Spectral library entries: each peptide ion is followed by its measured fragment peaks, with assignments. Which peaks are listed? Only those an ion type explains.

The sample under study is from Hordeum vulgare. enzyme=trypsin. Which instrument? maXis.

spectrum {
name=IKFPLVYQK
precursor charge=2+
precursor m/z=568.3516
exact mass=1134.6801
m/z,intensidade,atribuição
257.16,0.06,y2-H2O
258.15,0.18,y2-NH3
263.14,0.04,VY internal
275.17,0.10,y2
276.17,0.13,KF internal
292.13,0.24,YQ internal
310.21,0.44,PLV internal
358.21,0.20,FPL internal
361.26,0.03,a3
371.24,0.19,b3-H2O
389.26,0.77,b3
391.20,0.03,VYQ internal
421.21,0.07,y3-NH3
438.24,0.66,y3
457.28,0.18,FPLV internal
473.28,0.23,PLVY internal
486.31,0.03,b4
520.28,0.07,y4-NH3
537.31,0.33,y4
601.34,0.15,PLVYQ internal
650.39,0.12,y5
747.44,1.00,y6
894.52,0.55,y7
}
Probability correct: 0.99

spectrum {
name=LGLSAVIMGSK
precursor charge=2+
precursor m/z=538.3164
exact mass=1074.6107
m/z,intensidade,atribuição
258.15,0.21,GLS internal
284.20,0.20,b3
291.17,0.41,y3
329.18,0.14,GLSA internal
343.23,0.14,a4
353.22,0.22,b4-H2O
371.23,0.39,b4
422.21,1.00,y4
442.27,0.19,b5
535.29,0.66,y5
634.36,0.43,y6
705.40,0.61,y7
792.43,0.75,y8
962.54,0.26,y10
}
Probability correct: 0.99

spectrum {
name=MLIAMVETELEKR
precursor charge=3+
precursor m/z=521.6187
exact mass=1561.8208
m/z,intensidade,atribuição
303.22,1.00,y2
316.17,0.85,IAM internal
358.22,0.16,b3
415.24,0.55,IAMV internal
429.26,0.17,b4
432.26,0.25,y3
461.21,0.16,MVET internal
545.34,0.78,y4
674.38,0.44,y5
775.44,0.87,y6
886.48,0.12,y7-H2O
904.48,0.97,y7
1003.54,0.42,y8
}
Probability correct: 0.99

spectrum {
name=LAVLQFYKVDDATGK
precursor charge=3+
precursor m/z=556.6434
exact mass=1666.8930
m/z,intensidade,atribuição
284.20,0.36,b3
305.18,0.26,y3
341.22,0.47,VLQ internal
358.21,0.17,y4-H2O
376.22,1.00,y4
389.22,0.16,LQF internal
412.26,0.21,AVLQ internal
491.25,0.58,y5
606.28,0.70,y6
636.32,0.19,y11++
692.86,0.18,y12++
705.35,0.68,y7
742.40,0.23,y13++
833.44,0.55,y8
996.51,0.21,y9
1143.58,0.20,y10
}
Probability correct: 0.99